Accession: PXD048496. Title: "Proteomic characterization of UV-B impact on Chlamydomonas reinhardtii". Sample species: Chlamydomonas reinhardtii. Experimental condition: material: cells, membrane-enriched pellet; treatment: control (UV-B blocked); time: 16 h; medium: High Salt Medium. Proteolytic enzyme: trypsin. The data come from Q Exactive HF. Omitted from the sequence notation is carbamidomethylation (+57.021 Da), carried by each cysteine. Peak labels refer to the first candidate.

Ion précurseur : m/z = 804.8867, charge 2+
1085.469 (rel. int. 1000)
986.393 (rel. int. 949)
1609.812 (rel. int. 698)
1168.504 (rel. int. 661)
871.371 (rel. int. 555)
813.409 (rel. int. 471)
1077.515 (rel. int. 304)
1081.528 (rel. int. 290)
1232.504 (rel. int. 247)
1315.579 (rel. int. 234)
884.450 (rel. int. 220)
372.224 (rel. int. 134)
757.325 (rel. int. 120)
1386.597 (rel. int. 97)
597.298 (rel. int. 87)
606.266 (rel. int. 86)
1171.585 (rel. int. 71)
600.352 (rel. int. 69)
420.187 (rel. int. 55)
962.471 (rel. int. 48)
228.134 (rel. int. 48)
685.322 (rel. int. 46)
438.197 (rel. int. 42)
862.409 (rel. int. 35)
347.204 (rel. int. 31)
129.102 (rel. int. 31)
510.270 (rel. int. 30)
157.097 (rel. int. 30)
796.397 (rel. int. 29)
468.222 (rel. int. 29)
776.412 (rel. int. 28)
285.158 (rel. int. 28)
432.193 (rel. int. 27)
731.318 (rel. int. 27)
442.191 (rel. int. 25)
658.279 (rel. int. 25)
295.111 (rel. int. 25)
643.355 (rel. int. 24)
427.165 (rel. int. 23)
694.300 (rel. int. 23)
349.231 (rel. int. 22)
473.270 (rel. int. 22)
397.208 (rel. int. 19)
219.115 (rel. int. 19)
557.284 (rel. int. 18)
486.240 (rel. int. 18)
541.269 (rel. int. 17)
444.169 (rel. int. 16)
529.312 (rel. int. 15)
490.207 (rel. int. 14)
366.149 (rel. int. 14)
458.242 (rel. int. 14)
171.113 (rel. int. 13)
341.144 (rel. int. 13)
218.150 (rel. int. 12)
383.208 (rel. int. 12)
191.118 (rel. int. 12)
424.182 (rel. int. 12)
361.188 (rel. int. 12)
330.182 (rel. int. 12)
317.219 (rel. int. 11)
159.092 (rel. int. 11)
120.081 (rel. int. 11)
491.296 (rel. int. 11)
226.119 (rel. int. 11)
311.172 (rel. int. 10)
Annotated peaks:
* 372.224 = y4
* 473.270 = y5 +T
* 813.409 = y8 +PQD
* 884.450 = y9 +A
* 1171.585 = y11 +WT
* 438.197 = b4
* 129.102 = y1-18
* 796.397 = y8-17
* 420.187 = b4-18
* 606.266 = b5-18
* 159.092 = immonium W
Possible peptides:
1. [Gln->pyro-Glu]-QQPTWTAPQDTPAGK [90%]
Error: +0.5 ppm
Bond coverage: 5 of 14
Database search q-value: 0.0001
Order not shown by the fragments: Q1-T4, W5-T6, P8-D10, P12-K15
Another precursor seems to contribute: GVAFM[Oxidation]VDNCSYTAR (2+, m/z 803.85): b2 157.097, b3 228.134, y3 347.204, y4 510.270, y5 597.298, y6 757.325, y7 871.371, y8 986.393, y9 1085.469, y10 1232.504